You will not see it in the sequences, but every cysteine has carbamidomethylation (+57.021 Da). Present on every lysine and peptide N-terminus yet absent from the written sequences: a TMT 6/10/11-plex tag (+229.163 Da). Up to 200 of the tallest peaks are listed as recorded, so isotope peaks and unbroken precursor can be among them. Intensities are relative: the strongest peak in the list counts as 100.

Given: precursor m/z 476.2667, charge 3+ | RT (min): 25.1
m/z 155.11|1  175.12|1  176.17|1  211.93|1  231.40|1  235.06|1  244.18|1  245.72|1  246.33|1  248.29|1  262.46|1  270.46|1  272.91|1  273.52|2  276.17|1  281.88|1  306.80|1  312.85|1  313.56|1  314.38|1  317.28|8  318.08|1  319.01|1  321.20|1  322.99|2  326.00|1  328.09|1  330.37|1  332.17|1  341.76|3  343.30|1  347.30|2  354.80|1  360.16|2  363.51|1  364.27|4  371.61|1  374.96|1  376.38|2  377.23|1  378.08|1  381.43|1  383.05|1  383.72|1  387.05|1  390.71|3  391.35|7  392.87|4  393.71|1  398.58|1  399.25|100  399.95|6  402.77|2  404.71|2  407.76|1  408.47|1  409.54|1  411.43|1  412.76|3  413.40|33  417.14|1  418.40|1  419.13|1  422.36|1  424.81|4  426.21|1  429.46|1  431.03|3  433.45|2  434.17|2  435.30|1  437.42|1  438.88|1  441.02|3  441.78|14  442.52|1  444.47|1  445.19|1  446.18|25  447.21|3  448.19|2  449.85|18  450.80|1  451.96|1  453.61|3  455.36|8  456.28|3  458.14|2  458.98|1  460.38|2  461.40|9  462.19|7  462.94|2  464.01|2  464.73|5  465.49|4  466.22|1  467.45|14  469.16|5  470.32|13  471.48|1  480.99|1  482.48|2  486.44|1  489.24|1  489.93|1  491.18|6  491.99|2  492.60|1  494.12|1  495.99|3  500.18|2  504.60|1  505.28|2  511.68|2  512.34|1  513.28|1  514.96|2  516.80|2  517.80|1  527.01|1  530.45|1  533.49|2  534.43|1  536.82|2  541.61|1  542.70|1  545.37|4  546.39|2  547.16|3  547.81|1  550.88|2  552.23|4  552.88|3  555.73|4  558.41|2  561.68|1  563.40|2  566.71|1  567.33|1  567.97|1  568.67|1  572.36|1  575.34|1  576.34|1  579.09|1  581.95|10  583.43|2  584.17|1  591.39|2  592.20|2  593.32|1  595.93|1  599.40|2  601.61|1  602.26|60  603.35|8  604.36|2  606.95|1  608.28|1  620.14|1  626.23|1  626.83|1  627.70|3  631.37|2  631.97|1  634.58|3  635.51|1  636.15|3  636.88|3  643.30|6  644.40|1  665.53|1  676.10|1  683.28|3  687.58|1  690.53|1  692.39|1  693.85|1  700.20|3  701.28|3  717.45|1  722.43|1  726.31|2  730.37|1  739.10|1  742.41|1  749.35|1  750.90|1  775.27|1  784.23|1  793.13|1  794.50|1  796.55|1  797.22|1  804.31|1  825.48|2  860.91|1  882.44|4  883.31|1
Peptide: LEGNT[-18.0106]VGVEAAR (highly likely)
Molecular formula: C58[13C]4H104N17[15N]O20
Precursor mass error: +0.3 ppm
Intensity explained: 34%
Backbone bonds with an ion: 7 of 11
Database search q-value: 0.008
Interpreted peaks:
mz,ion
317.28,y3
446.18,y4
545.37,y5
602.26,y6
701.28,y7
392.87,y8^2
449.85,y9^2
643.30,b4
413.40,b6^2
882.44,b7
441.78,b7^2
555.73,b9^2
470.32,p-18^3
447.21,y4 13C
603.35,y6 13C
644.40,b4 13C
883.31,b7 13C

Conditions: Species listed for the study: Homo sapiens and Mus musculus. Recorded for this sample: material: sorted blood reticulocytes; method: TMT multiplexed, SPS-MS3 with FAIMS; fraction: BPRP fraction 10. Proteins were cut into peptides with trypsin. How were the ions fragmented? By CID. Expect fragment mass errors of up to 0.5 m/z.